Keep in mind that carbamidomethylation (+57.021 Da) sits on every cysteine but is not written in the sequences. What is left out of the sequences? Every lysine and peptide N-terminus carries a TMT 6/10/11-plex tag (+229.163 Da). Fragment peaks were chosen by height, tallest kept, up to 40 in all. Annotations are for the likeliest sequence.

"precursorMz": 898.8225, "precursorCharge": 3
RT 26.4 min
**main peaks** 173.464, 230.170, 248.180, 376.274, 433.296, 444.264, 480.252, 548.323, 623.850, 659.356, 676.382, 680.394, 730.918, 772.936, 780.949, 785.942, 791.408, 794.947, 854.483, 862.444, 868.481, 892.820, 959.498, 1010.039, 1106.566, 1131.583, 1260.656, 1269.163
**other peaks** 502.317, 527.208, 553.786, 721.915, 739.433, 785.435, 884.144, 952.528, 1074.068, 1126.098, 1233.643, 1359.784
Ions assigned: y2 433.296, y7 959.498, b12++ 794.947, b13++ 868.481, y4 676.382, b16++ 1010.039, b18++ 1131.583, y3 548.323, y7++ 480.252, tag ion 230.170, b12-H2O++ 785.942, y5 791.408, b11++ 730.918, b10++ 680.394, b2 444.264, y8 1106.566, p-H2O+++ 892.820, y6 862.444, y4-NH3 659.356, b9++ 623.850, y1 376.274, b17++ 1074.068, y18++ 1126.098, b15++ 952.528, b5-NH3 785.435, y8++ 553.786, internal-PADQN[+0.9840] 527.208, b11-H2O++ 721.915, b10 1359.784
Likeliest peptide: VDTTRPFTVITQFPADQN[+0.9840]GK, 99%
Chemical formula: C115[13C]8H194N28[15N]2O37
Calculated mass: 2693.4430 Da
Precursor mass error: +1.0 ppm
Matched intensity: 83%
Cleavages seen: 12 of 19
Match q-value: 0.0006
Species: Chaetomium thermophilum
Order taken from the database: V1-D2, T3-V9

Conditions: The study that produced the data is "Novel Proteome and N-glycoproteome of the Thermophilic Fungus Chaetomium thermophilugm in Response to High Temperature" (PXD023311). This sample is of Thermochaetoides thermophila origin. Recorded for this sample: strain: CGMCC 3.17990; material: mycelium; medium: CCM medium; time: 3 days growth; temperature: 30, 50 and 55 °C mixed in one TMT set; fraction: 9. Proteins were digested with trypsin. Tandem mass spectra were obtained on Q Exactive Plus by means of HCD fragmentation.